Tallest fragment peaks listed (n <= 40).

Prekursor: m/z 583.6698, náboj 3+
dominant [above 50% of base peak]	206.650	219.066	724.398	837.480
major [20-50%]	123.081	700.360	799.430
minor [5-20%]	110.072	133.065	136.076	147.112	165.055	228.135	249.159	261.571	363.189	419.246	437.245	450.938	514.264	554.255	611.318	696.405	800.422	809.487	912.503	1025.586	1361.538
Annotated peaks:
b6 724.40
b7 837.48
y7 799.43
y6 700.36
y8 912.50
b4 514.26
y3 363.19
a6 696.41
a7 809.49
H immonium 110.07
y1 147.11
b5 611.32
y9 1025.59
b7^2+ 419.25
Possible peptides:
#1 DLREPLIIVSHLSEK (confidence 99%)
PTMs: none
Elemental formula: C78H133N21O24
Theoretical neutral mass: 1747.9832 Da
Bond coverage: 8 of 14
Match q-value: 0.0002
Protein: Fe-S cluster assembly protein SufD (PFDSM3638_06410, A0A5C0XNX1)
Protein's organism: Pyrococcus furiosus
Measured neutral mass: 1747.988 Da

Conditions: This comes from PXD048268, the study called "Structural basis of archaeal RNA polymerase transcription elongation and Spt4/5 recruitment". The sample under study is from Pyrococcus furiosus. Sample details: strain: HisOnly; material: His-tag affinity eluate from cell lysate; genotype: plasmid expressing 6xHis-tag only; treatment: pulldown bait: His-tag only (control); time: 12 hours growth; medium: half-strength SME with yeast extract, peptone, pyruvate; setting: 95 °C, anaerobic. Proteins were cut into peptides with trypsin. Instrument for these spectra: Q Exactive HF.